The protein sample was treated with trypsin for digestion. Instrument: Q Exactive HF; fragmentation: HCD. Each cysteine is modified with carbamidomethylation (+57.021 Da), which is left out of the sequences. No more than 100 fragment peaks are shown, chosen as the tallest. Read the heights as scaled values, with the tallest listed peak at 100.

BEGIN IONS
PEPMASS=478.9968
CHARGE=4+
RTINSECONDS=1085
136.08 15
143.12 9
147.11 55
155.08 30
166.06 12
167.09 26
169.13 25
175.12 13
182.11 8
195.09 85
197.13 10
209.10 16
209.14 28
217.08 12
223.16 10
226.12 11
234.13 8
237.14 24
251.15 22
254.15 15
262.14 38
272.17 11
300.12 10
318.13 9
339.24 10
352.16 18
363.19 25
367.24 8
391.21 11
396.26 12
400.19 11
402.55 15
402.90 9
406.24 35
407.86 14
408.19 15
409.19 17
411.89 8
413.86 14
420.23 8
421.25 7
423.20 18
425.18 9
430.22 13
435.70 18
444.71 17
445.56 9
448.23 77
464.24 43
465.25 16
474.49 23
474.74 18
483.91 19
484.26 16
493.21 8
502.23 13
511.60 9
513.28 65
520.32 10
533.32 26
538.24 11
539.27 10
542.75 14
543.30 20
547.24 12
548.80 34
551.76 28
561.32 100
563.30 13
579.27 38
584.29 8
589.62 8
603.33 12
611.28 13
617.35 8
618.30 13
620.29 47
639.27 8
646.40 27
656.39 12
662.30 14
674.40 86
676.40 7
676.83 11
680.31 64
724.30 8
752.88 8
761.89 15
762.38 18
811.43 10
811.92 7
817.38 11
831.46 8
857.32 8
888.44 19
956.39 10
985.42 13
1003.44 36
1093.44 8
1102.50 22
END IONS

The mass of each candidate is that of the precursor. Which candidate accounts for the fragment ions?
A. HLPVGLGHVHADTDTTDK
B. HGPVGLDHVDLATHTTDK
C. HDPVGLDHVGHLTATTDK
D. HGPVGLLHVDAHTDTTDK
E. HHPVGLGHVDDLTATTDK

It is D, HGPVGLLHVDAHTDTTDK. Compare the matched b and y ions: 18 for A, 13 for B, 7 for C, 27 for D and 7 for E.

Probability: 0.99
Fragment annotation:
ion	m/z
y1	147.11
GP internal	155.08
a2	167.09
PV-28 internal	169.13
b2	195.09
PV internal	197.13
AH internal	209.10
HV-28 internal	209.14
TD internal	217.08
LH-28 internal	223.16
HV internal	237.14
LH internal	251.15
GPV internal	254.15
y2	262.14
TDT internal	318.13
HVD internal	352.16
y3	363.19
b4	391.21
y7-18(2+)	400.19
b8(2+)	406.24
y7(2+)	409.19
b12(3+)	411.89
y11(3+)	413.86
HVDA internal	423.20
DAHT internal	425.18
b5-18	430.22
y8-18(2+)	435.70
y8(2+)	444.71
b5	448.23
y4	464.24
LHVD internal	465.25
parent-18(4+)	474.49
parent-17(4+)	474.74
b14(3+)	483.91
y9-18(2+)	493.21
b10(2+)	513.28
a6	533.32
y10-18(2+)	542.75
b6-18	543.30
b11(2+)	548.80
y10(2+)	551.76
b6	561.32
y5	579.27
b17(3+)	589.62
y11-18(2+)	611.28
y11(2+)	620.29
a7	646.40
b7-18	656.39
y6-18	662.30
b7	674.40
y12(2+)	676.83
y6	680.31
y14-18(2+)	752.88
y14(2+)	761.89
y7	817.38
y9-18	985.42
y9	1003.44
y10	1102.50